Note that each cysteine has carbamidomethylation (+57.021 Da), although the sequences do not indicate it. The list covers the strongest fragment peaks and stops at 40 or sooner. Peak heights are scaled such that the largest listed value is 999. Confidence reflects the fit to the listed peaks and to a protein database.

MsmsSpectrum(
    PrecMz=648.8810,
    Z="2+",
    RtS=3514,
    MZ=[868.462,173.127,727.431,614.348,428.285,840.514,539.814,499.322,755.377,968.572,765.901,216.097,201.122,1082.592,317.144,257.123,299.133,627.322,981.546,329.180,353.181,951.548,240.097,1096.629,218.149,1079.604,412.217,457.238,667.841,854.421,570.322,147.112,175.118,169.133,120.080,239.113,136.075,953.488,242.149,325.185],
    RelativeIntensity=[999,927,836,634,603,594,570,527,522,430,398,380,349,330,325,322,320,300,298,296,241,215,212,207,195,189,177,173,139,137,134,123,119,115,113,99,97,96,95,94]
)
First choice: SIQQLLDAPLAK - 0.99
Calculated mass: 1295.7449 Da
Backbone bonds with an ion: 9 of 11
Peak labels: 147.112 is y1, 173.127 is a2, 201.122 is b2, 218.149 is y2, 242.149 is int IQ, 257.123 is int QQ, 329.180 is b3, 428.285 is y4, 457.238 is b4, 499.322 is y5, 539.814 is y10-H2O(2+), 570.322 is b5, 614.348 is y6, 727.431 is y7, 840.514 is y8, 951.548 is y9-NH3, 968.572 is y9, 1079.604 is b10, 1096.629 is y10
Likely interfering peptide: TNTILQSAFFR, 2+, precursor 649.35. Ions: 175.118 is y1, 216.097 is b2, 317.144 is b3, 627.322 is y5, 755.377 is y6, 868.462 is y7, 981.546 is y8, 1082.592 is y9

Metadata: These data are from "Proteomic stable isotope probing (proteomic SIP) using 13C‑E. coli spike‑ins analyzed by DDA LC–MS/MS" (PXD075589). Sample conditions: organism: mouse gut microbiome with Escherichia coli spike-in; material: feces peptides spiked with E. coli peptides; treatment: 13C-labeled E. coli peptide spike-in; dose: 50 atom% 13C. Proteins were digested with trypsin. For these measurements the instrument was Orbitrap Fusion and fragmentation was done by HCD.